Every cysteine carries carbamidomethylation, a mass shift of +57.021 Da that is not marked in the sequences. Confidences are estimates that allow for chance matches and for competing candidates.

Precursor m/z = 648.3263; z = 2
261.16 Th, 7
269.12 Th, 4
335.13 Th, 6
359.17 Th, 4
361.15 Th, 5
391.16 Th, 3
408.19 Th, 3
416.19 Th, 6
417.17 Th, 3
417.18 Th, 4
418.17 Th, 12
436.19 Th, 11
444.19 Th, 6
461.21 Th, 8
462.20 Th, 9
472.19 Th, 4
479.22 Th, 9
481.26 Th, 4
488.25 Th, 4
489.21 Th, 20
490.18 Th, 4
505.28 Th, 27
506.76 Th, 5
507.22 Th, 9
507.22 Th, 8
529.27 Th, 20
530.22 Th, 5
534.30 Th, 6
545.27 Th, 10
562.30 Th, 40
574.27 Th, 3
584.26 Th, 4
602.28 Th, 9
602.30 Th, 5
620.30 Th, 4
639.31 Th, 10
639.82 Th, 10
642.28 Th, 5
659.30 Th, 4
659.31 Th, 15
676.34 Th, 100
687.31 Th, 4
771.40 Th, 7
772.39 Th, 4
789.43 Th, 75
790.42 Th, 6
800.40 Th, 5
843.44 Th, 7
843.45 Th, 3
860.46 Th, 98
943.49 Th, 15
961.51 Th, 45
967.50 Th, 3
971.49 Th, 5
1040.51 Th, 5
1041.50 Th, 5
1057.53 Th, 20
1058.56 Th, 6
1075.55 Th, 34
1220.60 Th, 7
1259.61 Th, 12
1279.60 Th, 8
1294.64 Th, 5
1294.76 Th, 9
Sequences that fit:
  GYNTAINGPFNK: 99%
Mods: none
Elemental formula: C58H86N16O18
Explained intensity: 74%
Cleavages seen: 8 of 11
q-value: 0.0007
Precursor neutral mass: 1294.638 Da
Termini: one end was not made by the enzyme
Marked peaks: 676.34 [y6]; 860.46 [y8]; 789.43 [y7]; 961.51 [y9]; 562.30 [y5]; 1075.55 [y10]; 505.28 [y4]; 529.27 [y10-H2O^2]; 489.21 [b5-H2O]; 659.31 [y6-NH3]; 943.49 [y9-H2O]; 418.17 [b4-H2O]; 436.19 [b4]; 639.31 [p-H2O^2]; 545.27 [y5-NH3]; 479.22 [a5]; 507.22 [b5]; 1220.60 [y11-H2O]; 261.16 [y2]; 843.44 [y8-NH3]; 416.19 [internal NGPF]; 335.13 [b3]; 602.30 [b6-H2O]; 772.39 [y7-NH3]; 481.26 [y9^2]; 620.30 [b6]; 359.17 [internal PFN]; 488.25 [y4-NH3]; 408.19 [a4]

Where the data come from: The sample is from Chryseobacterium nematophagum. The proteins were cleaved with trypsin. The instrument was timsTOF HT.